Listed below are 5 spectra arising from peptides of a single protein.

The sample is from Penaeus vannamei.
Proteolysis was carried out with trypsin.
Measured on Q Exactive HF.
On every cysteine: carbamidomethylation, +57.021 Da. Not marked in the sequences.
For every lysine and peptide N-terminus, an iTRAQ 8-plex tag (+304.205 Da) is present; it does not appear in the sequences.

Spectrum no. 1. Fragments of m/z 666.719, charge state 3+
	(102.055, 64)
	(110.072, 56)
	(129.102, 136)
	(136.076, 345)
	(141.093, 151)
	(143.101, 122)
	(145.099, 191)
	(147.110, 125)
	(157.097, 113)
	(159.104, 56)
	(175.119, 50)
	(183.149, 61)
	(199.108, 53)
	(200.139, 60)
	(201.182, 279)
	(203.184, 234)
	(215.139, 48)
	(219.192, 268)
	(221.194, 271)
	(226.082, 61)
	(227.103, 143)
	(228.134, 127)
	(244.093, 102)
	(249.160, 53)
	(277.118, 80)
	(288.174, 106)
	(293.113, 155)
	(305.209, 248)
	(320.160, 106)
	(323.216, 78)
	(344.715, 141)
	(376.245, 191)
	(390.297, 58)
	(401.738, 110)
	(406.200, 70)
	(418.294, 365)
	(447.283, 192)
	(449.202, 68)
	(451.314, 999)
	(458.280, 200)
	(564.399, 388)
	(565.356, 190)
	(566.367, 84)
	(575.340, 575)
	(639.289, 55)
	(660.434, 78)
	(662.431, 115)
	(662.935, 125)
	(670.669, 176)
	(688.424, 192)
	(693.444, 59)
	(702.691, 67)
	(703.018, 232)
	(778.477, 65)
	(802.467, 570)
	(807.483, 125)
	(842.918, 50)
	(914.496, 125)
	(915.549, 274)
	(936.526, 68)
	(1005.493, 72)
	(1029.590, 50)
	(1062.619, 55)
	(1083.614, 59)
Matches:
1) AAQINIFENEIK - 99%
Peaks accounted for: 451.314 y1 | 564.399 y2 | 693.444 y3 | 807.483 y4 | 936.526 y5 | 376.245 b1 | 447.283 b2 | 575.340 b3 | 688.424 b4 | 802.467 b5 | 915.549 b6 | 1062.619 b7 | 660.434 a4 | 102.055 immonium E | 305.209 whole tag

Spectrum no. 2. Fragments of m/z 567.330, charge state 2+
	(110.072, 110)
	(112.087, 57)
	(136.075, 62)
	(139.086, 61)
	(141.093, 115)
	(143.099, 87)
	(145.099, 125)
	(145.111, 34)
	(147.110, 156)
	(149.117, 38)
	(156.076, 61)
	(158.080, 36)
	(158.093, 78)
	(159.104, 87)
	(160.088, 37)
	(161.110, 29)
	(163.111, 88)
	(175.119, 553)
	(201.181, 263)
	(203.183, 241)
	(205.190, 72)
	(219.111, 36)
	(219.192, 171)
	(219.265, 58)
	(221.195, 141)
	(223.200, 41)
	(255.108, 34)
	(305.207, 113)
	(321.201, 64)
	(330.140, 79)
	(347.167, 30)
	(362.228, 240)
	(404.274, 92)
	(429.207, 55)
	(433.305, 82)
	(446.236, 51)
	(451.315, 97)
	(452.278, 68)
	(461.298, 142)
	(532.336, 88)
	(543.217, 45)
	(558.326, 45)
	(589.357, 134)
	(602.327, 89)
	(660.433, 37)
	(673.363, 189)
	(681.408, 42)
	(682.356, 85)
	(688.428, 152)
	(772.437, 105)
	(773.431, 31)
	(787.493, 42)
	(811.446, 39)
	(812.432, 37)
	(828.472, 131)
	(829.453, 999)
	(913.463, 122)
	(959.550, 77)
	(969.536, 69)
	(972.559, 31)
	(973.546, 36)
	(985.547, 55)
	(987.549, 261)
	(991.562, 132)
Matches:
1) GVAGVVGDR - 99%
Peaks accounted for: 175.119 y1 | 347.167 y3 | 446.236 y4 | 602.327 y6 | 673.363 y7 | 772.437 y8 | 362.228 b1 | 461.298 b2 | 532.336 b3 | 589.357 b4 | 688.428 b5 | 787.493 b6 | 959.550 b8 | 158.093 y1-17 | 330.140 y3-17 | 429.207 y4-17 | 433.305 a2 | 660.433 a5 | 558.326 precursor-18^2+ | 112.087 immonium R-17

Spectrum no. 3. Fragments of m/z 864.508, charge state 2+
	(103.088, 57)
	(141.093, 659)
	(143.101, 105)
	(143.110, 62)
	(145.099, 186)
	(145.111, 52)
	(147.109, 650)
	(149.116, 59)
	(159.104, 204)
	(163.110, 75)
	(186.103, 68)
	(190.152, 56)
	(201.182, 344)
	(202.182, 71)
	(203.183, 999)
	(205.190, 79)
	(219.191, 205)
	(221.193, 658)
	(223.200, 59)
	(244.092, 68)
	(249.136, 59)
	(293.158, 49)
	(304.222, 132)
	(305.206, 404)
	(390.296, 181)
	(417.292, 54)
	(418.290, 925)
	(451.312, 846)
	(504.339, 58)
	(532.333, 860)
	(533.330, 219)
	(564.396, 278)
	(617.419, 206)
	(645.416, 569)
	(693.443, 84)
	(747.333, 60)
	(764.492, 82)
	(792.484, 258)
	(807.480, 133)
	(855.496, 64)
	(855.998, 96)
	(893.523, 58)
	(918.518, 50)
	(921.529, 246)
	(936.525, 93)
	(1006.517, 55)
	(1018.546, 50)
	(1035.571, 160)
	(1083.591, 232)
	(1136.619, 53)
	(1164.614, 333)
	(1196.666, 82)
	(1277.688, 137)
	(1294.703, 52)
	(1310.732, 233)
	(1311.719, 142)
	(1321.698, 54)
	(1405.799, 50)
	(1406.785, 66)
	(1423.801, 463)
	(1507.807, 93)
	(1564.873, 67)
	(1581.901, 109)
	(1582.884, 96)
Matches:
1) INIFENEIK - 99%
Peaks accounted for: 451.312 y1 | 564.396 y2 | 693.443 y3 | 807.480 y4 | 936.525 y5 | 1083.591 y6 | 1196.666 y7 | 1310.732 y8 | 418.290 b1 | 532.333 b2 | 645.416 b3 | 792.484 b4 | 921.529 b5 | 1035.571 b6 | 1164.614 b7 | 1277.688 b8 | 918.518 y5-18 | 1018.546 b6-17 | 390.296 a1 | 504.339 a2 | 617.419 a3 | 764.492 a4 | 1136.619 a7 | 855.496 precursor-18^2+ | 855.998 precursor-17^2+ | 244.092 internal EN

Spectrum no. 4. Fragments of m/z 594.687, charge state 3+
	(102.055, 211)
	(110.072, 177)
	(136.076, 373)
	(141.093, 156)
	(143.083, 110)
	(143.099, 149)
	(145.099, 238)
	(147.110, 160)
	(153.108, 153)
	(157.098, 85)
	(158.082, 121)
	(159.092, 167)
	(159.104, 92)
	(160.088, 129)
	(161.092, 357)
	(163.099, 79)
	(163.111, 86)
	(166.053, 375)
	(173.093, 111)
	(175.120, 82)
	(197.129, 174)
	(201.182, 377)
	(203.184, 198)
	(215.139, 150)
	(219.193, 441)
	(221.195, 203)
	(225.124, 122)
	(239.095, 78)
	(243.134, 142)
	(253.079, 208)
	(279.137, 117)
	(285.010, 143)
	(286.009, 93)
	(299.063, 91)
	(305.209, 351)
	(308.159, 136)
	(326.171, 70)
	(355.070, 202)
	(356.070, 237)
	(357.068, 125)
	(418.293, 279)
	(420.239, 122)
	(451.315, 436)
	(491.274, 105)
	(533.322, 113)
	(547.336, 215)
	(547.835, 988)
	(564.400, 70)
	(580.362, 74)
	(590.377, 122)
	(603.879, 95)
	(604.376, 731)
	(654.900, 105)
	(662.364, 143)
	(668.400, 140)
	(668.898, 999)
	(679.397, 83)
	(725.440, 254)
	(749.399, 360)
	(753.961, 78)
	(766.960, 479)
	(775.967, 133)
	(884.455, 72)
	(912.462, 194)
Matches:
1) LEDKLELTAAA - 99%
Peaks accounted for: 161.092 y2 | 418.293 b1 | 547.336 b2 | 662.364 b3 | 547.835 b4^2+ | 604.376 b5^2+ | 668.898 b6^2+ | 725.440 b7^2+ | 775.967 b8^2+ | 143.083 y2-18 | 766.960 b8-18^2+ | 102.055 immonium E | 305.209 whole tag

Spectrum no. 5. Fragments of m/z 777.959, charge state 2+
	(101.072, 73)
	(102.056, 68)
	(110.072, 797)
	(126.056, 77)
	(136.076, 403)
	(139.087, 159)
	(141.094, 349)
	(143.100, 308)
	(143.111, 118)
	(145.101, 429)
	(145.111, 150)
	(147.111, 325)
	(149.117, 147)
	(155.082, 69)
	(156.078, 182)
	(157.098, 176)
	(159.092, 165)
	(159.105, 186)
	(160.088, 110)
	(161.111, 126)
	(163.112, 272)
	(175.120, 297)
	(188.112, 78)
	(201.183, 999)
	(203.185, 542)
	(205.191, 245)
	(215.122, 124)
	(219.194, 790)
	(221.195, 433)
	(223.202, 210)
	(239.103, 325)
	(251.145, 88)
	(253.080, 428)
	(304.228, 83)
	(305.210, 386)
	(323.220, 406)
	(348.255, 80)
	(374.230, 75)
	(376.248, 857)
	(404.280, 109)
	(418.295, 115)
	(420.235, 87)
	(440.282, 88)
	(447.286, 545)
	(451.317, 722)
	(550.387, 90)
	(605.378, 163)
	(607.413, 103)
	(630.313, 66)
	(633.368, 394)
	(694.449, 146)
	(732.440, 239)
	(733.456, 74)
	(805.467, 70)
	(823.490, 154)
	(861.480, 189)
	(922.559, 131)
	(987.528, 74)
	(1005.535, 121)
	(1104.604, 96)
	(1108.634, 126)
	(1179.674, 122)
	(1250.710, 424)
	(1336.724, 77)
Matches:
1) AAWVESGVK - 99%
Peaks accounted for: 451.317 y1 | 550.387 y2 | 607.413 y3 | 694.449 y4 | 823.490 y5 | 922.559 y6 | 1108.634 y7 | 1179.674 y8 | 376.248 b1 | 447.286 b2 | 633.368 b3 | 732.440 b4 | 861.480 b5 | 1005.535 b7 | 1104.604 b8 | 805.467 y5-18 | 987.528 b7-18 | 348.255 a1 | 605.378 a3 | 102.056 immonium E | 159.092 immonium W

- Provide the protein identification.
  Putative collagen alpha-1(V) chain isoform X2 (C7M84_023331, A0A3R7MIH1).

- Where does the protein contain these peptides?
  AAQINIFENEIK (182-193), INIFENEIK (185-193), LEDKLELTAAA (198-208), AAWVESGVK (213-221), GVAGVVGDR (267-275).

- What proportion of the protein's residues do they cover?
  41 of 319 residues covered (13%).